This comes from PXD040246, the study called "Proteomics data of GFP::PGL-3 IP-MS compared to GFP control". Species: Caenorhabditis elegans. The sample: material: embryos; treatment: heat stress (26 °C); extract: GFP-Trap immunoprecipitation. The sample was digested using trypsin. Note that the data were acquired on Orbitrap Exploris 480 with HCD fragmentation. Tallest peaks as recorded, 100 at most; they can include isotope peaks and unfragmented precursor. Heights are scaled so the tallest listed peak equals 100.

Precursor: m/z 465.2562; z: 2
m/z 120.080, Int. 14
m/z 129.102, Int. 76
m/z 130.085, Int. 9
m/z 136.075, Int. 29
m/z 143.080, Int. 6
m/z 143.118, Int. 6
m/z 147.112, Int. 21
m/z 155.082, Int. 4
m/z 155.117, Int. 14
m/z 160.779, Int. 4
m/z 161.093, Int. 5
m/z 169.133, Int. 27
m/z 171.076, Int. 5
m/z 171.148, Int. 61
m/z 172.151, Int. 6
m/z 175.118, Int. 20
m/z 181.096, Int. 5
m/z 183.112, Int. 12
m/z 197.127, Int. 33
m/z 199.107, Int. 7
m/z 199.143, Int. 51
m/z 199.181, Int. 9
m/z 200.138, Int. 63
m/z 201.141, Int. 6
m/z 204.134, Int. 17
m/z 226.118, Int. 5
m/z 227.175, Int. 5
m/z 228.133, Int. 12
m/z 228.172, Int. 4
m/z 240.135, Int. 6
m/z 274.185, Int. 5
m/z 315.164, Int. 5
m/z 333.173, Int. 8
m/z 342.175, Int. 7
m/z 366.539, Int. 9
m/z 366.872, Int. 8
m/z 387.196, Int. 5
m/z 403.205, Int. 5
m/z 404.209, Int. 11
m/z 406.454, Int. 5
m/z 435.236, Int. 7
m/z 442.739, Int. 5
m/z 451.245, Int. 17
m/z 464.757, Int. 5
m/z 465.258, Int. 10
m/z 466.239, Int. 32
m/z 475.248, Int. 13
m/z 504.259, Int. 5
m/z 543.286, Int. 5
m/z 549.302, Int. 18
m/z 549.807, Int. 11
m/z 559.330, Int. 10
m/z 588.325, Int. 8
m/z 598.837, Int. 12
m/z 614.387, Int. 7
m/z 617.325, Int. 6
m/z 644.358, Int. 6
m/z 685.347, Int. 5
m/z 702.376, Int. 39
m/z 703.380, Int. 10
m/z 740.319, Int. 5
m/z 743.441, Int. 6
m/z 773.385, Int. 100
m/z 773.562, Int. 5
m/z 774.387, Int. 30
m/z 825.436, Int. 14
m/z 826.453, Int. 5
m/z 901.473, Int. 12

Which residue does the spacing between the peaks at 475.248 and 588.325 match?
With a residue mass of 113.084, leucine or isoleucine (L/I) matches the gap of 113.077.

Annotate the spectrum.
y1 (147.112), y2 (204.134), y3 (333.173), y4 (404.209), y5 (475.248), y6 (588.325), y7 (702.376), b2 (228.133), b3 (342.175), y1-H2O (129.102), y1-NH3 (130.085), y3-H2O (315.164), y7-NH3 (685.347), a2 (200.138), a2+i (201.141), y7+i (703.380)

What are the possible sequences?
- NINLAAEGK, confident

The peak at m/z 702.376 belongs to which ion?
For m/z 702.376, the assignment is y7: the last 7 residues (NLAAEGK), charge 1+.

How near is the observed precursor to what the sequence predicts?
Calculation gives m/z 465.2562, hence an error of +0.1 ppm.

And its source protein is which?
Ground-like domain-containing protein (grl-10, Q18230), residues 228 to 236.

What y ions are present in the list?
y1, y2, y3, y4, y5, y6 and y7.